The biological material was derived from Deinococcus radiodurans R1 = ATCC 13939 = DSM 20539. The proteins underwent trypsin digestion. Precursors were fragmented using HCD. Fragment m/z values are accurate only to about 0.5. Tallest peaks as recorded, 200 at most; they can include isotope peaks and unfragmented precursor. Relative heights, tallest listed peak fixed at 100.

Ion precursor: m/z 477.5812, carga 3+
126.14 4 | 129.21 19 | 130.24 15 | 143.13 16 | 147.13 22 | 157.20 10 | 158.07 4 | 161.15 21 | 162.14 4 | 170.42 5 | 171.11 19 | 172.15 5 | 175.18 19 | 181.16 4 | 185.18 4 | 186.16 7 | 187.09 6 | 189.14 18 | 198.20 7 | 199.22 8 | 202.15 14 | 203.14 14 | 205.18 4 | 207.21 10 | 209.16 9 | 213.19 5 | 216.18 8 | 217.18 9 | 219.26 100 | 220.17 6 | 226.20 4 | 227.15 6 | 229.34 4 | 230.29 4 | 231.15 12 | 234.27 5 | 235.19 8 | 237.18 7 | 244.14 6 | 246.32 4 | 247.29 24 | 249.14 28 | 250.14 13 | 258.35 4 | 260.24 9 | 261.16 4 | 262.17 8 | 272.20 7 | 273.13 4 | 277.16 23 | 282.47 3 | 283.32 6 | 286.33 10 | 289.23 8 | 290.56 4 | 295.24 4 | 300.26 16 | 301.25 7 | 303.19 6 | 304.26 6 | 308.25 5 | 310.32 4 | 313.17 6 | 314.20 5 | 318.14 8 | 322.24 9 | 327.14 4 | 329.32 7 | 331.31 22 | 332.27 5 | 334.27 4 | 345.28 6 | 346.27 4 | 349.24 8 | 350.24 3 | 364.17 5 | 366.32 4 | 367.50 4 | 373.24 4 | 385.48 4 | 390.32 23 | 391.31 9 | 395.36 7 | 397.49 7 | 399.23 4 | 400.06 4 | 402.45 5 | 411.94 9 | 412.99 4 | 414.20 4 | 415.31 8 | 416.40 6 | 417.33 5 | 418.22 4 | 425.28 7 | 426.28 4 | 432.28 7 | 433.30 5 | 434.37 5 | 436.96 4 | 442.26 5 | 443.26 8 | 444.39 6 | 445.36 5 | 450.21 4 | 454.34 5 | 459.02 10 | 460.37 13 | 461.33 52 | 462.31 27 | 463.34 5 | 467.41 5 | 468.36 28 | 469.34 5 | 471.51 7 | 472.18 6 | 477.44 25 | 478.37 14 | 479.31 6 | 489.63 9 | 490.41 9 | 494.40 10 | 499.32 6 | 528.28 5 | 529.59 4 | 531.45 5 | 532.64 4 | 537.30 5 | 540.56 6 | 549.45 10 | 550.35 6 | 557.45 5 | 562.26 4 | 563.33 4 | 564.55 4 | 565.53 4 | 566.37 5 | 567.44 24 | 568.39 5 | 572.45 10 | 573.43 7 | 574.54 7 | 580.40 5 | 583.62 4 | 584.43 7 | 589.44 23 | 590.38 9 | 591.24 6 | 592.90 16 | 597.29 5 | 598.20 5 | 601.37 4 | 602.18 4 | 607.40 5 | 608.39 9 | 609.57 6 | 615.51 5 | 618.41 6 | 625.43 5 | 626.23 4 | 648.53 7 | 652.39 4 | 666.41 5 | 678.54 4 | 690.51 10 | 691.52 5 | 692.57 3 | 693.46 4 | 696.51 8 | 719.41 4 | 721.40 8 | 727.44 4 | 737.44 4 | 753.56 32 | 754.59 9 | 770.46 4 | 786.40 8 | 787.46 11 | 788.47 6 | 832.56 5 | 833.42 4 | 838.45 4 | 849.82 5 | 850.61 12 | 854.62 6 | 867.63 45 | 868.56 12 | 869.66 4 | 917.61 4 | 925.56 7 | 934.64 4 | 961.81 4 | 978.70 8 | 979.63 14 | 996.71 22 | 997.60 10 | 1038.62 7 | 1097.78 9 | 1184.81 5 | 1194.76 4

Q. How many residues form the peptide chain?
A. 13 residues long.

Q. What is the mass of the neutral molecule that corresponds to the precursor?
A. The neutral mass is 1429.722 Da, from (m/z − 1.00728) × 3.

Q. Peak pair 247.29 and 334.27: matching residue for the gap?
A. That is a gap of 86.98, so it matches serine (S) (residue mass 87.03).

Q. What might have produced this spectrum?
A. VFSTENGEVHALK (prob. 99%)

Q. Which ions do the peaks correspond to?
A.
* 147.13 = y1
* 260.24 = y2
* 331.31 = y3
* 468.36 = y4
* 567.44 = y5
* 696.51 = y6
* 753.56 = y7
* 867.63 = y8
* 996.71 = y9
* 1097.78 = y10
* 592.90 = y11²⁺
* 247.29 = b2
* 334.27 = b3
* 129.21 = y1-H2O
* 979.63 = y9-NH3
* 219.26 = a2
* 549.45 = y10²⁺ or y5-H2O
* 469.34 = y4 iso1
* 568.39 = y5 iso1
* 754.59 = y7 iso1
* 868.56 = y8 iso1
* 997.60 = y9 iso1

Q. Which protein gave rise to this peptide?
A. 3-hydroxyacyl-[acyl-carrier-protein] dehydratase FabZ (fabZ, Q9RVF5), residues 28 to 40.